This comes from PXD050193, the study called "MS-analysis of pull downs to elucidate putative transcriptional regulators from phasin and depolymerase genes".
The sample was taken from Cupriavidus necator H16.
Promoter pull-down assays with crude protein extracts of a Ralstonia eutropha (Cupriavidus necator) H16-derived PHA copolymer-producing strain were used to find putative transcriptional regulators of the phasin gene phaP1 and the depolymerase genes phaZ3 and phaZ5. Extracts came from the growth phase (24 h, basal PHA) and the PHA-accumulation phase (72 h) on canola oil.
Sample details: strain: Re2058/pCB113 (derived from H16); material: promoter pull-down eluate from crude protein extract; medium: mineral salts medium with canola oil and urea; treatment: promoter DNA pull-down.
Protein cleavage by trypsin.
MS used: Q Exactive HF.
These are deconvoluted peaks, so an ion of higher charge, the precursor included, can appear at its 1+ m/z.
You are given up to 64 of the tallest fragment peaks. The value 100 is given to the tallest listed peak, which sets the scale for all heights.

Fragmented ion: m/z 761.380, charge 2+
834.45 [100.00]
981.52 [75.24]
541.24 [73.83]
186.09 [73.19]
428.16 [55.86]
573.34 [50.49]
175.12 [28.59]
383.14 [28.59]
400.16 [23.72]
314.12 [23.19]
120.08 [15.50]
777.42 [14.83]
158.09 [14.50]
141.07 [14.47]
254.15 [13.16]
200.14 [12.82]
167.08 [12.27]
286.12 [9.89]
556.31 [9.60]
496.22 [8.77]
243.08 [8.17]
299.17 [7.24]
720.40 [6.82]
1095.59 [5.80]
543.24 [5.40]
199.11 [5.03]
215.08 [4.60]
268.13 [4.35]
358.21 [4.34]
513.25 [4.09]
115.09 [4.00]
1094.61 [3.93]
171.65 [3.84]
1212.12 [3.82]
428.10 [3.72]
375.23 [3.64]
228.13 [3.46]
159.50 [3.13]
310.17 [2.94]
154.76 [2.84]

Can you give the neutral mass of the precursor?
Using (m/z − 1.00728) × 2, the mass is 1520.745 Da.

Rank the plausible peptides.
[Gln->pyro-Glu]-QMANLFGGFPTSLR [99%]

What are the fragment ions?
mz,ion
120.08,imm(F)
158.09,y1-NH3
175.12,y1
186.09,internal-AN
199.11,internal-PT
200.14,internal-NL-CO
215.08,a2
228.13,internal-NL
243.08,b2
286.12,a3
299.17,internal-ANL
314.12,b3
358.21,y3-NH3
375.23,y3
428.16,b4
541.24,b5
556.31,y5-NH3
573.34,y5
720.40,y6
777.42,y7
834.45,y8
981.52,y9
1094.61,y10